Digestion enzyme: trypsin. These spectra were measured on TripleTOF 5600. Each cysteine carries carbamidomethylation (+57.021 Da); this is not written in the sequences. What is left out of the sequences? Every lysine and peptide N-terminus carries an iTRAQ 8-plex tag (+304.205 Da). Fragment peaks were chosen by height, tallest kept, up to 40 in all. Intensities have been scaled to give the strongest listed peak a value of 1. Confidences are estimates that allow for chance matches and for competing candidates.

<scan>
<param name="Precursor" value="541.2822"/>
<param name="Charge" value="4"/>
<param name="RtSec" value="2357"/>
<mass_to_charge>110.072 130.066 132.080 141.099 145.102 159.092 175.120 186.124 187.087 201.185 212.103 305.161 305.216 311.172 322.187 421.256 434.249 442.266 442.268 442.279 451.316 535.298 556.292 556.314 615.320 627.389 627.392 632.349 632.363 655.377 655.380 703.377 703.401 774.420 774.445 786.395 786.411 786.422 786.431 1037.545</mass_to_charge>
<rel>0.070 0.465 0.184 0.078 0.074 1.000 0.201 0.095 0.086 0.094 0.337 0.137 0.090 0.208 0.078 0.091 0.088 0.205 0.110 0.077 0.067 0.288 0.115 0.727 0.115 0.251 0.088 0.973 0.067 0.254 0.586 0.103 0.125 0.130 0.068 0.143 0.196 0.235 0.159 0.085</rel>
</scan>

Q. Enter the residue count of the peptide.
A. Residues: 16.

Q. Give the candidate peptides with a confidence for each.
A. HNVMISSEWAAPNVFR
Reliability: very high, 99%

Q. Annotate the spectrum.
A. 159.092 imm W | 632.349 y5 | 556.314 b2 | 655.380 b3 | 212.103 internal PN | 535.298 y4 | 627.389 a3 | 786.422 b4 | 311.172 internal PNV | 175.120 y1 | 305.161 y2-17 | 774.420 y7 | 615.320 y5-17 | 442.268 b1 | 421.256 y3 | 322.187 y2 | 110.072 imm H

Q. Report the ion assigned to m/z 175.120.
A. The ion y1 accounts for m/z 175.120: the last residue (R), charge 1+.

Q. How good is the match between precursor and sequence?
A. Theory gives m/z 541.2834; the error is then -2.2 ppm.

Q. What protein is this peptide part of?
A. Methanethiol oxidase (SELENBP1, A0ABI7Z859), residues 205 to 220.